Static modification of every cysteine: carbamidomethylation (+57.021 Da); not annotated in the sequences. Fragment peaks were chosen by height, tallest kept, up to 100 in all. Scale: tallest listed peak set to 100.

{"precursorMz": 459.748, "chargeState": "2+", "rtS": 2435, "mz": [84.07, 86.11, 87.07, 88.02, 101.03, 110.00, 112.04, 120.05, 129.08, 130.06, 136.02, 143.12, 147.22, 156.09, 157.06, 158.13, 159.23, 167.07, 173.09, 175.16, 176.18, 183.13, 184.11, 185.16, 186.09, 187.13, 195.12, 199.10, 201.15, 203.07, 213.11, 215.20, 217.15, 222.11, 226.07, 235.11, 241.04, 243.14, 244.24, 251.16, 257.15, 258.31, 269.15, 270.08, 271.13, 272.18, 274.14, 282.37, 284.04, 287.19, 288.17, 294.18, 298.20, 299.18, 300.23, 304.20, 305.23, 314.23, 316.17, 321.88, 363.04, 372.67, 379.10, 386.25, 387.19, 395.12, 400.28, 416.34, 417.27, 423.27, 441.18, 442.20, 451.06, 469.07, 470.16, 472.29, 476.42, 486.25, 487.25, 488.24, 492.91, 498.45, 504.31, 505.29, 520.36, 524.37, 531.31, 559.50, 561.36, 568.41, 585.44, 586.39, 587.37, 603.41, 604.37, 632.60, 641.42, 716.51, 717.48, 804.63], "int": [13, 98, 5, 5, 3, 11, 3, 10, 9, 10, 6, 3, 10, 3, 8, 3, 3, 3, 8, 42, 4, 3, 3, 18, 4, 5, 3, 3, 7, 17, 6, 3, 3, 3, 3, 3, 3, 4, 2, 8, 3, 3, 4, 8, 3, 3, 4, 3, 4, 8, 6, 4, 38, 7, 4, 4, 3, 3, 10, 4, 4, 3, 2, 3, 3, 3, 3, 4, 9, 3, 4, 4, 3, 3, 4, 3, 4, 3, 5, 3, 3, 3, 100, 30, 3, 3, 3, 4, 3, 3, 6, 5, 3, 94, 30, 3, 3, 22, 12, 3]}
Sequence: DSLVSLER (99%)
Monoisotopic mass: 917.4818 Da
Backbone bonds with an ion: 6 of 7
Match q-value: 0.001
Source protein: Uncharacterized protein (TGME49_220370, S8F8Q9)
Taxon: Toxoplasma gondii
Observed mass: 917.481 Da
Residues the ladder does not order: D1-S2
Identified fragments: 86.11 imm(L/I) | 175.16 y1 | 185.16 b2-18 | 203.07 b2 | 287.19 y2-17 | 298.20 b3-18 | 304.20 y2 | 316.17 b3 | 400.28 y3-17 | 417.27 y3 | 486.25 y4-18 | 487.25 y4-17 | 504.31 y4 | 505.29 y4+i | 603.41 y5 | 604.37 y5+i | 716.51 y6 | 717.48 y6+i

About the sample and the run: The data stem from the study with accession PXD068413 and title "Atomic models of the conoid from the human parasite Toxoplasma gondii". The sample originates from Toxoplasma gondii. The peptides result from digestion with trypsin. Instrument | Orbitrap Eclipse. MS2 resolution: low (0.5 m/z tolerance).